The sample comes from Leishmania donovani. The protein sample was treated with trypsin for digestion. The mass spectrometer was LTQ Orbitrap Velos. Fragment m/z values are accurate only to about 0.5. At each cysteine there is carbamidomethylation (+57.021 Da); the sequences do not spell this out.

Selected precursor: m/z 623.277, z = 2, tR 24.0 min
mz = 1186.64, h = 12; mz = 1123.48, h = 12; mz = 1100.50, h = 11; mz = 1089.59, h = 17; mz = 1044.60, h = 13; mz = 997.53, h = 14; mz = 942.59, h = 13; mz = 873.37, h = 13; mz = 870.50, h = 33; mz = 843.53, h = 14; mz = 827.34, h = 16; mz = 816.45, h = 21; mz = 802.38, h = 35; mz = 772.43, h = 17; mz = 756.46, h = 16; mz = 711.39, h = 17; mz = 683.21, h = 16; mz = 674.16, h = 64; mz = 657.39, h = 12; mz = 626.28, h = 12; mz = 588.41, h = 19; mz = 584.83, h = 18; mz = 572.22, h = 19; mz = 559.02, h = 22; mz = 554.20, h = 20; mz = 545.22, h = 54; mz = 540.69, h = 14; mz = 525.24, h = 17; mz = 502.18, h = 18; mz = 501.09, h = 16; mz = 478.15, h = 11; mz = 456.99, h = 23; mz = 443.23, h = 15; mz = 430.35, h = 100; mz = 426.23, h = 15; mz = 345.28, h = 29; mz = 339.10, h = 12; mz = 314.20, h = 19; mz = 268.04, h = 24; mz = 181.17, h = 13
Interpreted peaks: b4-H2O at 426.23, y4 at 430.35, b5 at 501.09, y5 at 545.22, b6-H2O at 554.20, b6 at 572.22, y6 at 674.16, b7-H2O at 683.21, y8 at 802.38, b8 at 816.45
Assignment: ADEQGAEDPTGR (prob. 90%)
Modifications: none
Formula: C48H76N16O23
Calculated monoisotopic mass: 1244.5269 Da
Observed mass: 1244.539 Da
Order taken from the database: A1-Q4, P9-R12